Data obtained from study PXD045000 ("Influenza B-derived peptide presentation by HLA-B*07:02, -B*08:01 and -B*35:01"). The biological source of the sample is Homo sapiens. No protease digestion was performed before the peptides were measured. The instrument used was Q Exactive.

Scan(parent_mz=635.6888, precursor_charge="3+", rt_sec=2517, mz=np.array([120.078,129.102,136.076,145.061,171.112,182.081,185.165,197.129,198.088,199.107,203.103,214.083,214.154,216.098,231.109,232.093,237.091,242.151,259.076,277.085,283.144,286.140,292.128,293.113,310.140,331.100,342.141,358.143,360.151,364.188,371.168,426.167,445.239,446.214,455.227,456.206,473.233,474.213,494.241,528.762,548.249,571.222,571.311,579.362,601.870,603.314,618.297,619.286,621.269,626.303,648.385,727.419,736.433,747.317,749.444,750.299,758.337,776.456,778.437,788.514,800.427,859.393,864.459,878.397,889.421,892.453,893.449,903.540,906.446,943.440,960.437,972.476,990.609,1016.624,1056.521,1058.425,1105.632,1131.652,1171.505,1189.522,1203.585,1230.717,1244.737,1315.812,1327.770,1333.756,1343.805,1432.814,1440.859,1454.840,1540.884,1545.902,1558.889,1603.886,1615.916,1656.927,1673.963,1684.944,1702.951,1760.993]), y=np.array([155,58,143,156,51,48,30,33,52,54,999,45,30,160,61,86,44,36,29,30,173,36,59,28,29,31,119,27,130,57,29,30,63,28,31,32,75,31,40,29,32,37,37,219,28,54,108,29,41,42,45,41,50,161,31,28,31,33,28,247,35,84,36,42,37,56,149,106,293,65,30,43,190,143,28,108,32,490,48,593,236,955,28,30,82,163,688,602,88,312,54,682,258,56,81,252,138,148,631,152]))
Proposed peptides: {"SGSQIVDIDKRKYLVPS": "99%"}
PTMs: none; Elemental formula: C84H141N23O27; Cleavages seen: 9 of 16; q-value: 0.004; Species: Homo sapiens; Measured neutral mass: 1904.045 Da; Order not fixed by the main ion series: S1-G2, D7-I8, K10-L14, P16-S17
Assignments: 203.10 y2; 1545.90 y13; 1702.95 b15; 1432.81 y12; 1656.93 y14-17; 990.61 y8; 1333.76 y11; 145.06 b2; 1760.99 y15; 1684.94 b15-18; 136.08 imm(Y); 1673.96 y14; 360.15 b4; 342.14 b4-18; 232.09 b3; 473.23 b5; 445.24 a5; 1603.89 b14; 214.08 b3-18; 456.21 b5-17; 1105.63 y9; 455.23 b5-18